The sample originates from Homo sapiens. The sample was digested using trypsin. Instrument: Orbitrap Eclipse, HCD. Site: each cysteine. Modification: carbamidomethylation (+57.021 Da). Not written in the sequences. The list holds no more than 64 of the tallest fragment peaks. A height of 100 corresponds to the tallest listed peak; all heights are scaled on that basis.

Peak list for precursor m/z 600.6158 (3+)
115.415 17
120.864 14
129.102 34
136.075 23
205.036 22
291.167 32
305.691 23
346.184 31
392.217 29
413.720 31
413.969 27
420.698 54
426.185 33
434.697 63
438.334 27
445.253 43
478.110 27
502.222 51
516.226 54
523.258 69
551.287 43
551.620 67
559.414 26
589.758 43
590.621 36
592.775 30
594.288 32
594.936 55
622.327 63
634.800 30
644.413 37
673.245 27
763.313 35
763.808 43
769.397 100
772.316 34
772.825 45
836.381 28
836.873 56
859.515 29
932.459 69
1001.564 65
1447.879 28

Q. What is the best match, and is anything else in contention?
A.
* KKEDDDHYFVMTGSK, 99%

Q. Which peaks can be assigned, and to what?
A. 769.397 = y7, 523.258 = y5, 932.459 = y8, 622.327 = y6, 434.697 = b7^2, 594.936 = parent-NH3^3, 516.226 = b8^2, 772.825 = y13^2+i, 589.758 = b9^2, 763.808 = y13-NH3^2, 763.313 = y13-H2O^2, 772.316 = y13^2, 129.102 = b2^2, 426.185 = b7-NH3^2, 291.167 = y3, 592.775 = y10^2, 392.217 = y4, 836.381 = y14^2, 136.075 = imm. Y

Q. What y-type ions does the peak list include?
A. y3, y4, y5, y6, y7, y8, y10, y13 and y14.

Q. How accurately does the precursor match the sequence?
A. The error is +3.3 ppm relative to the theoretical m/z of 600.6138.

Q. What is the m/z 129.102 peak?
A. m/z 129.102 is due to b2^2, that is, the first 2 residues (KK), charge 2+.